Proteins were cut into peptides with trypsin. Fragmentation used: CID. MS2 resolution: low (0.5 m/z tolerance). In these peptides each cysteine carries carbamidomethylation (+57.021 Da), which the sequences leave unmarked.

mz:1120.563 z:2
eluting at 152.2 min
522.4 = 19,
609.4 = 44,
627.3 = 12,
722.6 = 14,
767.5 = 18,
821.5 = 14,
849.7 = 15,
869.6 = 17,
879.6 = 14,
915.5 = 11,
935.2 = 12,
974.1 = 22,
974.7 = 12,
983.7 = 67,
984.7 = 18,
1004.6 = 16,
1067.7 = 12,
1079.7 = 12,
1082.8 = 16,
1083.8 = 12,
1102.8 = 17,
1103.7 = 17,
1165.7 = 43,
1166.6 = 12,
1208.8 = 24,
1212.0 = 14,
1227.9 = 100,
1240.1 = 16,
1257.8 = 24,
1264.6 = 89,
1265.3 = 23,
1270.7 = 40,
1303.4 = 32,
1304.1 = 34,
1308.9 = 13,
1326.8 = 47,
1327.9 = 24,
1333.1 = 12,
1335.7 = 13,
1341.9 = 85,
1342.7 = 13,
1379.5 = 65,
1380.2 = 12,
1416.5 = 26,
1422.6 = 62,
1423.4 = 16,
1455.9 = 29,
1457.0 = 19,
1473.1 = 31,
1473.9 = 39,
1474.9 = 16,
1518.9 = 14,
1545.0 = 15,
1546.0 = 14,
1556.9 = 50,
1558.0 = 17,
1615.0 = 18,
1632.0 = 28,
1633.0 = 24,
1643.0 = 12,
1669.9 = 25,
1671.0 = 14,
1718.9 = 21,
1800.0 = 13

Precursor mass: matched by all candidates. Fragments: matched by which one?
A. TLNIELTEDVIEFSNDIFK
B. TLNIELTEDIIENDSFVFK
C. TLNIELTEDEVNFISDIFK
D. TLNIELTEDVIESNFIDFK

Answer: C

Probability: 0.90
Peak annotations:
  522.4 y4+
  609.4 y5+
  722.6 y6+
  767.5 b7-H2O+
  869.6 y7+
  983.7 y8+
  984.7 y8+ isotope
  1082.8 y9+
  1083.8 y9+ isotope
  1257.8 b11+
  1326.8 y11+
  1327.9 y11+ isotope
  1455.9 y12+
  1457.0 y12+ isotope
  1518.9 b13+
  1556.9 y13+
  1558.0 y13+ isotope
  1615.0 b14-NH3+
  1632.0 b14+
  1633.0 b14+ isotope
  1669.9 y14+
  1671.0 y14+ isotope
  1718.9 b15+